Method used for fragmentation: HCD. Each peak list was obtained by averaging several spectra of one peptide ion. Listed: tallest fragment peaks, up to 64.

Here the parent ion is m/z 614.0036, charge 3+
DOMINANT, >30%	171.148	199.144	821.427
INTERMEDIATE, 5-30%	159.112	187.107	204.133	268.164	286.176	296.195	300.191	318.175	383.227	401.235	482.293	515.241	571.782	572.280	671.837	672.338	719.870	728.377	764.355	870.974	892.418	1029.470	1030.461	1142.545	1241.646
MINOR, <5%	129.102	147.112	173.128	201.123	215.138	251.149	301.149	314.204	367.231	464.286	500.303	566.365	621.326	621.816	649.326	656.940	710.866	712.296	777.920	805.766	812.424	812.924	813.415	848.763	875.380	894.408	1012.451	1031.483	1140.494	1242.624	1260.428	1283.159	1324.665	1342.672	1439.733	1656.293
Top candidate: VVSVLTVLHQDW(ox)LNGK(ox) 0.99
Backbone bonds with an ion: 11 of 15; Order not fixed by the main ion series: W12-K16
Peak annotations: 159.11 is internal-VS-CO | 171.15 is a2 | 173.13 is internal-TV-CO | 187.11 is internal-VS | 199.14 is b2 | 201.12 is internal-TV | 215.14 is internal-LT | 251.15 is internal-LH | 268.16 is b3-H2O | 286.18 is b3 | 296.20 is internal-VLT-H2O | 300.19 is internal-SVL | 314.20 is internal-VLT | 367.23 is b4-H2O | 401.24 is internal-SVLT | 515.24 is y8^2 | 571.78 is y9^2 | 572.28 is y9^2+i | 621.33 is y10^2 | 649.33 is y5 | 671.84 is y11^2 | 672.34 is y11^2+i | 719.87 is y12-NH3^2 | 728.38 is y12^2 | 764.36 is y6 | 777.92 is y13^2 | 812.42 is y14-H2O^2 | 812.92 is y14-NH3^2 | 813.42 is y14-NH3^2+i | 821.43 is y14^2 | 870.97 is y15^2 | 875.38 is y7-NH3 | 892.42 is y7 | 1012.45 is y8-NH3 | 1029.47 is y8 | 1030.46 is y8+i | 1142.55 is y9 | 1241.65 is y10 | 1324.67 is y11-H2O | 1342.67 is y11